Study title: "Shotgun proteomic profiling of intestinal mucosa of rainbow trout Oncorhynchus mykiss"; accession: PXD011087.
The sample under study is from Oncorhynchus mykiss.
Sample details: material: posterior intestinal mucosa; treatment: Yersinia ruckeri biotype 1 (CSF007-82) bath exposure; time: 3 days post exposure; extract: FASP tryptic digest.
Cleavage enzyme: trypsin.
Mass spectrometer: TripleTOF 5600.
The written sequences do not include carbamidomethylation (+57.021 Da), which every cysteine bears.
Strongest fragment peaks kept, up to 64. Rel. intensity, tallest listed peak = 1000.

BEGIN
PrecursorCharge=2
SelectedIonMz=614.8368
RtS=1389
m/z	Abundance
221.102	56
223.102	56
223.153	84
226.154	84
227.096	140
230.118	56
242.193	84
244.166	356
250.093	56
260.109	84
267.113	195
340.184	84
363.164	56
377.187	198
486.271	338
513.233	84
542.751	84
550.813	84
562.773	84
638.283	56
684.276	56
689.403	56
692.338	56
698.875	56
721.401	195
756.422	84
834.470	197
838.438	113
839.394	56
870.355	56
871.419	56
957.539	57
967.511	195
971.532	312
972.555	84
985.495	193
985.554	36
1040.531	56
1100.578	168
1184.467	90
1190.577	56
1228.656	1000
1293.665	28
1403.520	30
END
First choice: KEHITQTFPK
Estimated confidence: very high, 99%
Not ruled out: none in contention
Calculated monoisotopic mass: 1227.6612 Da
Precursor mass error: -1.7 ppm
Cleavages seen: 6 of 9
Observed mass: 1227.659 Da
Assigned peaks:
y2	244.166
y8²⁺	486.271
y8	971.532
b3-H2O	377.187
y7	834.470
y6	721.401
b8-H2O	967.511
b8	985.495
y9	1100.578
b7	838.438
y2-H2O	226.154